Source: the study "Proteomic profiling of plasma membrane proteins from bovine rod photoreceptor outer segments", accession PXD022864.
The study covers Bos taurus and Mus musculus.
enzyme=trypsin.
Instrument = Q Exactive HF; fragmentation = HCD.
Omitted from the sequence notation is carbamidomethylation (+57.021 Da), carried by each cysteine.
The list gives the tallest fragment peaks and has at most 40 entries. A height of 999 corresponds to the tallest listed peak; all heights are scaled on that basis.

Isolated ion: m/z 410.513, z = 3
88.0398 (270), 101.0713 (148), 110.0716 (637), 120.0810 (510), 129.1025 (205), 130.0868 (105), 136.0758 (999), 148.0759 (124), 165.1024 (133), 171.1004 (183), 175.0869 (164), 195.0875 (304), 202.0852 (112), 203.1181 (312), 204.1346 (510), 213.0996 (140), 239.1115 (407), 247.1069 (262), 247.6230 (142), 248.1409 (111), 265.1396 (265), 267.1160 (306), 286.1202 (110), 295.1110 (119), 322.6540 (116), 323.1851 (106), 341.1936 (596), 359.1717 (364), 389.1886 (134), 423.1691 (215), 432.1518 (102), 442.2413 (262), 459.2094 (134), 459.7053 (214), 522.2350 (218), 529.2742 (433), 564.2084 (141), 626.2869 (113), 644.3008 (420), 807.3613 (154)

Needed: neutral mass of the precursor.
M = (m/z − 1.00728) × 3 = 1228.517 Da.

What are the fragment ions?
204.1346 is y2 +GK, 341.1936 is y3 +H, 171.1004 is y3^2, 442.2413 is y4 +T, 529.2742 is y5 +S, 265.1396 is y5^2, 644.3008 is y6 +D, 322.6540 is y6^2, 807.3613 is y7 +Y, 295.1110 is b2 +M[Oxidation]F, 423.1691 is b3 +Q, 129.1025 is y1-H2O, 130.0868 is y1-NH3, 323.1851 is y3-H2O, 626.2869 is y6-H2O, 459.2094 is y8-H2O^2, 459.7053 is y8-NH3^2, 359.1717 is b3-CH4SO, 522.2350 is b4-CH4SO, 267.1160 is a2, 195.0875 is internal-HG, 88.0398 is immonium D, 101.0713 is immonium Q, 110.0716 is immonium H, 120.0810 is immonium F, 136.0758 is immonium Y

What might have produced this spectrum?
M[Oxidation]FQYDSTHGK
Match probability: 0.99

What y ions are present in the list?
y2, y3, y4, y5, y6 and y7.

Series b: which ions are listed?
b2 and b3.

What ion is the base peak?
The signal at m/z 136.0758 corresponds to immonium Y, namely the immonium ion of tyrosine.

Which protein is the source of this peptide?
Glyceraldehyde-3-phosphate dehydrogenase (GAPDH, P10096, Bos taurus), residues 44 to 53; it is shared, with other genes numbering 7.